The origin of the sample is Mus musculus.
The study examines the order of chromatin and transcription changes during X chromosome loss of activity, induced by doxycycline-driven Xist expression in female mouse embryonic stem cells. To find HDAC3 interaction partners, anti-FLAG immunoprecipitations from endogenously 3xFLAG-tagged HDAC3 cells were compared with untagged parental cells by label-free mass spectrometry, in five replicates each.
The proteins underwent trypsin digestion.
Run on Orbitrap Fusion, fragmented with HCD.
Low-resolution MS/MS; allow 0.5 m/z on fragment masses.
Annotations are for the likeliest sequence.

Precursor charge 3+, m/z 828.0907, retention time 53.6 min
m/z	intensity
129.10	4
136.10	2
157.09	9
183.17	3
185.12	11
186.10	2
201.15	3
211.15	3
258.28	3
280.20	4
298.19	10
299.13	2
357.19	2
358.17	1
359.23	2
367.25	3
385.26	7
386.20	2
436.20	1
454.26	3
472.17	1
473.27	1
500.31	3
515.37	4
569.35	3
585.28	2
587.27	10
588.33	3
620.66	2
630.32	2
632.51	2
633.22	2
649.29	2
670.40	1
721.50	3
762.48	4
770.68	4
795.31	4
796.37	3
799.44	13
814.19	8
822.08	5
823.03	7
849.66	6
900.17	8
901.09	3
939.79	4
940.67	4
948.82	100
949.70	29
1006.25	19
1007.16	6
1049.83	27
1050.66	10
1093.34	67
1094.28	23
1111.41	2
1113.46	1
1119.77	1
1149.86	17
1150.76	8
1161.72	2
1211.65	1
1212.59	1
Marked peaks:
157.09  a2 or y1-18
185.12  b2
258.28  y4^2
280.20  b3-18
298.19  b3
357.19  a4
367.25  b4-18
385.26  b4
386.20  b4 13C
454.26  b5-18
515.37  y4
569.35  b6-18
587.27  b6
588.33  b6 13C
770.68  y14^2
799.44  y23^3
814.19  y15^2
849.66  y16^2
900.17  y17^2
948.82  y18^2
1006.25  y19^2
1049.83  y20^2
1093.34  y21^2
1149.86  y22^2
Best candidate: SPISSDPTASVTNNPILSADRPSR (prob. 0.99)
Monoisotopic mass: 2481.2459 Da | Precursor mass error: +1.7 ppm | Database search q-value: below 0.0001 | Protein match: Mediator of RNA polymerase II transcription subunit 1 (Med1, Q925J9) | Organism: Mus musculus | Order taken from the database: V11-D20, R21-R24